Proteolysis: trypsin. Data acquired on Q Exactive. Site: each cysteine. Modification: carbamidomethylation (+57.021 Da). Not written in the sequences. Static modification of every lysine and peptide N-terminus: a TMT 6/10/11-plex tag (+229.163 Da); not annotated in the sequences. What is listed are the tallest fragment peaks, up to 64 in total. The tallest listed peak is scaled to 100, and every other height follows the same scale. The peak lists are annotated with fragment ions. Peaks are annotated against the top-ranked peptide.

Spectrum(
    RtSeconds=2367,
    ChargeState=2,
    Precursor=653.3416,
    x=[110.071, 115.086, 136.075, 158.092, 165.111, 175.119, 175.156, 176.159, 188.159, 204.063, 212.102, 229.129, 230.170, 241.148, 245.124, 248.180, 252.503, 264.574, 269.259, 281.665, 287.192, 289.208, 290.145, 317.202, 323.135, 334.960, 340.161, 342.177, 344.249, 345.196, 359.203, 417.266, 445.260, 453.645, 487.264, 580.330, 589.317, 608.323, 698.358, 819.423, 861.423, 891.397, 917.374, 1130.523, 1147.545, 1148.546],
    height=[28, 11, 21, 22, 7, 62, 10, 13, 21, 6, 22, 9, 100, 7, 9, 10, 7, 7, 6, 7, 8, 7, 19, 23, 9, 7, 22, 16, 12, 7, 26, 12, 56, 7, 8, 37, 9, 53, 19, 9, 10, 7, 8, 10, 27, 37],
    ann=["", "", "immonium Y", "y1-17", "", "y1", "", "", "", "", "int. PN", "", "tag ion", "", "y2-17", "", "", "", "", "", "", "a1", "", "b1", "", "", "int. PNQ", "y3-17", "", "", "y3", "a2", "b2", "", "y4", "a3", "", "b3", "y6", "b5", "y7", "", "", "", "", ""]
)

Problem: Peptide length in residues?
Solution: 9 amino acid residues.

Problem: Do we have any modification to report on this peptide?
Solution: No modification to report.

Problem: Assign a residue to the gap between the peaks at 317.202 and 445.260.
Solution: They sit 128.058 apart, and that matches glutamine (Q) (residue mass 128.059).

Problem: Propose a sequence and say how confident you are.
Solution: SQYPNQPSR [0.99]